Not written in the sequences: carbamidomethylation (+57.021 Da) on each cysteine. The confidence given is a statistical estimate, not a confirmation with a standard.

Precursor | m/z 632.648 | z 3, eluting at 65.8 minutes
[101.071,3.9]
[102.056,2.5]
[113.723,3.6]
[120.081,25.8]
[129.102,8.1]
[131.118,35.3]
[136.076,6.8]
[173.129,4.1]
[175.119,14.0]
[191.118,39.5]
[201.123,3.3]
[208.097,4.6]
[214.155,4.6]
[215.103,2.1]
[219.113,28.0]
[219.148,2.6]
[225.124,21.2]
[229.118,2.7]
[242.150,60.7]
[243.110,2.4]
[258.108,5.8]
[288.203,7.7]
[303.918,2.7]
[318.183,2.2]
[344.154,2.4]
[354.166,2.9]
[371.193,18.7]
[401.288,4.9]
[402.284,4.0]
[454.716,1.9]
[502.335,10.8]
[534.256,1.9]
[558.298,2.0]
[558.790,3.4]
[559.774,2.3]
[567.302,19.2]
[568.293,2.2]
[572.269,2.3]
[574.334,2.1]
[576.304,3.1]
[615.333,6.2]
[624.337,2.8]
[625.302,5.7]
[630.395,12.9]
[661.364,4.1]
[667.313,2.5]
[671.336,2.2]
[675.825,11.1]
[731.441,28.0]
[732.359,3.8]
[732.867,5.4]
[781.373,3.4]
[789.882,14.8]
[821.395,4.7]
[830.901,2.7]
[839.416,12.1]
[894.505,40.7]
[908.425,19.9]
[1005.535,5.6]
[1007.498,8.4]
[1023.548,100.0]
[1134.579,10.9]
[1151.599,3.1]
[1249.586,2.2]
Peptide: AFVDLTNQVSCSGDVKR
ID confidence: high
Chemical formula: C79H130N24O28S
Theoretical neutral mass: 1894.9207 Da
Organism: Mus musculus
Stretches of unproven order: A1-F2, N7-Q8, G13-D14, V15-K16
Labelled peaks: 101.07 (imm(Q)); 120.08 (imm(F)); 175.12 (y1); 191.12 (a2); 219.11 (b2); 318.18 (b3); 402.28 (y3); 454.72 (y8(2+)); 559.77 (y10-NH3(2+)); 574.33 (y5); 625.30 (y11(2+)); 661.36 (y6); 667.31 (y12-NH3(2+)); 675.83 (y12(2+)); 732.36 (y13(2+)); 732.87 (y13(2+) M+1); 781.37 (y14-NH3(2+)); 789.88 (y14(2+)); 821.40 (y7); 830.90 (y15-NH3(2+)); 839.42 (y15(2+)); 908.43 (y8); 1007.50 (y9); 1249.59 (y11)
Likely co-fragmented peptide: LQEYTQTILR, 2+, precursor 632.85. Ions: 242.15 (b2); 288.20 (y2); 371.19 (b3); 401.29 (y3); 502.34 (y4); 534.26 (b4); 630.40 (y5); 731.44 (y6); 894.51 (y7); 1023.55 (y8)

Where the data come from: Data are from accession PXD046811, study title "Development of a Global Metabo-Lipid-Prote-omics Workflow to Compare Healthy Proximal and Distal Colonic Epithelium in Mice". This sample is of Mus musculus origin. Recorded for this sample: genotype: wild type; health: healthy. The proteins were cleaved with trypsin. Precursors were fragmented using HCD; instrument: Q Exactive HF-X.